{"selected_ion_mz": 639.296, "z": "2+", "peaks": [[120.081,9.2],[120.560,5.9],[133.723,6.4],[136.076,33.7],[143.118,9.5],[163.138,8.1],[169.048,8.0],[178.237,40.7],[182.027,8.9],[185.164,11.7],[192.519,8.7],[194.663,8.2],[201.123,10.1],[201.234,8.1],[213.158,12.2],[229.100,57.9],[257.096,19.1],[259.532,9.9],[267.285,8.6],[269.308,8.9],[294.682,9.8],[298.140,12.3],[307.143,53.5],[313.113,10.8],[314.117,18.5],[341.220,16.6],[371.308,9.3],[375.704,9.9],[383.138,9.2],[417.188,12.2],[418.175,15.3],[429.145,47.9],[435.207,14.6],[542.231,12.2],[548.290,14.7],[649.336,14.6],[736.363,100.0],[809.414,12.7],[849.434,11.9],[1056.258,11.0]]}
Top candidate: C[+39.9949]IGDLSTLQC[+57.0215]K
Probability correct: 75%
Observed mass: 1276.577 Da
Peak annotations: y2 307.143; y3 435.207; y4 548.290; y5 649.336; y6 736.363; b2 257.096; b3 314.117; b4 429.145; b5 542.231; y3-NH3 418.175; a2 229.100; int. LS 201.123

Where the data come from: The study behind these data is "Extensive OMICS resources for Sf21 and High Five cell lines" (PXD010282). Organisms in this study: Spodoptera frugiperda and Trichoplusia ni. Experimental condition: strain: High Five; material: cells; extract: tryptic peptides, high pH reversed-phase prefractionated; method: MaxQuant Andromeda peak list, HCD FTMS. Digested with trypsin. Charge deconvolution was applied to those fragments whose charge was readable.